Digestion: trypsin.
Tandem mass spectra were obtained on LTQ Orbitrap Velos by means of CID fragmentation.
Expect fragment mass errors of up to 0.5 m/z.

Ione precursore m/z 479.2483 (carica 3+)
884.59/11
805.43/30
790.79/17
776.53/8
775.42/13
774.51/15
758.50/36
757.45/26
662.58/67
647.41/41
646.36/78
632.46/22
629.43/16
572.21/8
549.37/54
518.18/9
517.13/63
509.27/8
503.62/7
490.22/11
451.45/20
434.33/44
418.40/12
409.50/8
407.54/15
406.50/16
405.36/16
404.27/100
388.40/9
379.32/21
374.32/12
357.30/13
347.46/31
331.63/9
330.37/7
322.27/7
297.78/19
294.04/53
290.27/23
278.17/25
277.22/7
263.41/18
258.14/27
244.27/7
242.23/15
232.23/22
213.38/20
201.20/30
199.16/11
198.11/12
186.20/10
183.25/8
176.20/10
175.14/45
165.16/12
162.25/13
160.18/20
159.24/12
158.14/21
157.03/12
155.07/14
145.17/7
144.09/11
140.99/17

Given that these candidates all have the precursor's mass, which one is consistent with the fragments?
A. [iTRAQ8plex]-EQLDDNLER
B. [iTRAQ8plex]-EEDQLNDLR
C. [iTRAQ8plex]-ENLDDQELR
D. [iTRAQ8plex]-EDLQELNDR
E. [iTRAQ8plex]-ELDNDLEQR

[iTRAQ8plex]-EDLQELNDR, labeled D.

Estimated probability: 99%
Matched peaks: y3 404.27; y5 646.36; b3 662.58; b6++ 517.13; b2 549.37; y1 175.14; b1 434.33; y5 isotope 647.41; y6-NH3 757.45; y2 290.27; y1-NH3 158.14; b5-H2O++ 451.45; y3 isotope 405.36; y6 774.51